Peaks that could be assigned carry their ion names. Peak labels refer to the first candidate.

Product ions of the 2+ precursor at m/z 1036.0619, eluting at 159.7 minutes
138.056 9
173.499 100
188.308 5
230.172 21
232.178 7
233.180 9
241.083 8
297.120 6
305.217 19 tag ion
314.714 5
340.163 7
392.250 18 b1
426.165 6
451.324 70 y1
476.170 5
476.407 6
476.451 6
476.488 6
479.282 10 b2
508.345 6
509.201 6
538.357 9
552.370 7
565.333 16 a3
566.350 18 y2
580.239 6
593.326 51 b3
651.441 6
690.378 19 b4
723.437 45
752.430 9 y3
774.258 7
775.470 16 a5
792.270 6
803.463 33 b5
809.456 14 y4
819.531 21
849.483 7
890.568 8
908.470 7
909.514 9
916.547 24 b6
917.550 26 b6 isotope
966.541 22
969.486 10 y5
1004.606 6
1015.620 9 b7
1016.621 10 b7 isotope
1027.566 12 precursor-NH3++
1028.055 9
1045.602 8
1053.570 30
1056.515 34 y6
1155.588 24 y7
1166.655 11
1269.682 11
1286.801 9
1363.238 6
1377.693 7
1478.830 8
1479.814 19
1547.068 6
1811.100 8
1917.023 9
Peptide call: [TMTpro]-SSNPIIVSC[Carbamidomethyl]GWDK[TMTpro]
Est. probability: 0.99
PTMs: a TMTpro tag on the N-terminus, carbamidomethylation on C9 and a TMTpro tag on K13
Molecular formula: C79[13C]14H149N19[15N]4O27S
Monoisotopic mass: 2070.1065 Da
Precursor error: +1.3 ppm
Intensity explained: 46%
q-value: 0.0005
Protein: Small ribosomal subunit protein RACK1 (Rack1, P68040)
Protein positions: 160-172
Cleavage: one end was not made by the enzyme
Order not shown by the fragments: none

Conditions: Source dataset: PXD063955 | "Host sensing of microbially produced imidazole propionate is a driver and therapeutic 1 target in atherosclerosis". Sample organism: Mus musculus. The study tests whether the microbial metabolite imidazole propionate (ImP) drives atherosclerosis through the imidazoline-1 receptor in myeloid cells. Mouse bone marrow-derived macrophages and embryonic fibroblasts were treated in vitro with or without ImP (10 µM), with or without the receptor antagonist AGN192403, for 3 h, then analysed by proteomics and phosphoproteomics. Protease for the digest: trypsin. MS/MS on Orbitrap Fusion, fragmentation by HCD.